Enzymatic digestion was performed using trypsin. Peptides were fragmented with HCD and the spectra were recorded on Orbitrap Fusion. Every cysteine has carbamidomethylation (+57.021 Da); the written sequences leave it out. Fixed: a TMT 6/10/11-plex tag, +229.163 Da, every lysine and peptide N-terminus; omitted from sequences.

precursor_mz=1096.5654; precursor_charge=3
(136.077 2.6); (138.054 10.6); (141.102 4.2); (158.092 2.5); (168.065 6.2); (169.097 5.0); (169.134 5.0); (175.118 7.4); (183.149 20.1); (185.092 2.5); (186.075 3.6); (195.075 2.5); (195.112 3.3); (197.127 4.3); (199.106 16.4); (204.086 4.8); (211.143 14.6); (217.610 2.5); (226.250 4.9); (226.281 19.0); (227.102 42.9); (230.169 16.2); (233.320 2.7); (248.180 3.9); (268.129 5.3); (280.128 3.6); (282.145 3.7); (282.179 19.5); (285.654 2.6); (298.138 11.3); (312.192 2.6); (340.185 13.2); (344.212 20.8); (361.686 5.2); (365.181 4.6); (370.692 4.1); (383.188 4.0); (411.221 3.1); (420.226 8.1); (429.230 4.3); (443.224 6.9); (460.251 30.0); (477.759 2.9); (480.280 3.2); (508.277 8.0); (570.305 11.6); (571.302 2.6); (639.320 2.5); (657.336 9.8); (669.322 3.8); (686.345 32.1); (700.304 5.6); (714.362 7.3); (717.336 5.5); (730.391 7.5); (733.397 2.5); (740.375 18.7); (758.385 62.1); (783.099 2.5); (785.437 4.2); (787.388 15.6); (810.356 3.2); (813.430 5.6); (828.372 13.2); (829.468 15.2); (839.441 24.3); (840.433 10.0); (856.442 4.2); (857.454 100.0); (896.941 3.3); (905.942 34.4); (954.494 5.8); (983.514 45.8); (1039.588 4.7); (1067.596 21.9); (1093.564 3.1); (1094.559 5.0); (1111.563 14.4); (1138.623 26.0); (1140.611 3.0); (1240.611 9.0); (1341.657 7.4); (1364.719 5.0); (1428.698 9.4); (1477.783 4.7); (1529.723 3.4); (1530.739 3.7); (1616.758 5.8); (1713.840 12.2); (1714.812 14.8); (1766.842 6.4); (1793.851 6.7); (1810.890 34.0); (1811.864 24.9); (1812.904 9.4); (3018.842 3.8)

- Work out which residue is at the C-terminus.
  The residue is arginine (R).

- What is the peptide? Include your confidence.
  NPESTVPIAPELPPSTSTEQPVTPEPTSR
Assignment confidence: 0.99

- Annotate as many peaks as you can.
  {"int(AP-CO)": 141.102, "y1-NH3": 158.092, "int(AP)": 169.097, "int(VP-CO)": 169.134, "y1": 175.118, "int(PI-CO)": 183.149, "int(PS)": 185.092, "int(PP)": 195.112, "int(VP)": 197.127, "int(TP)": 199.106, "int(PI)": 211.143, "int(PE)": 227.102, "tag ion": 230.169, "int(APE-H2O)": 280.128, "int(PPS)": 282.145, "int(PIA)": 282.179, "int(APE)": 298.138, "int(PEL)": 340.185, "b1": 344.212, "int(PPST)": 383.188, "int(IAPE)": 411.221, "y4-NH3": 443.224, "y4": 460.251, "int(PIAPE)": 508.277, "b3": 570.305, "b4-H2O": 639.320, "b4": 657.336, "y6-NH3": 669.322, "y6": 686.345, "a5": 730.391, "b5-H2O": 740.375, "b5": 758.385, "y7": 787.388, "b6-H2O": 839.441, "b6-NH3": 840.433, "b6": 857.454, "y17-H2O++": 896.941, "y17++": 905.942, "b7": 954.494, "y9": 983.514, "a8": 1039.588, "b8": 1067.596, "y10-H2O": 1093.564, "y10-NH3": 1094.559, "y10": 1111.563, "b9": 1138.623, "y11": 1240.611, "y12": 1341.657, "b11": 1364.719, "y13": 1428.698, "b12": 1477.783, "y14": 1529.723, "y14 isotope": 1530.739, "y15": 1616.758, "y16": 1713.840, "y17-NH3": 1793.851, "y17": 1810.890}

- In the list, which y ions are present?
  y1, y4, y6, y7, y9, y10, y11, y12, y13, y14, y15, y16 and y17.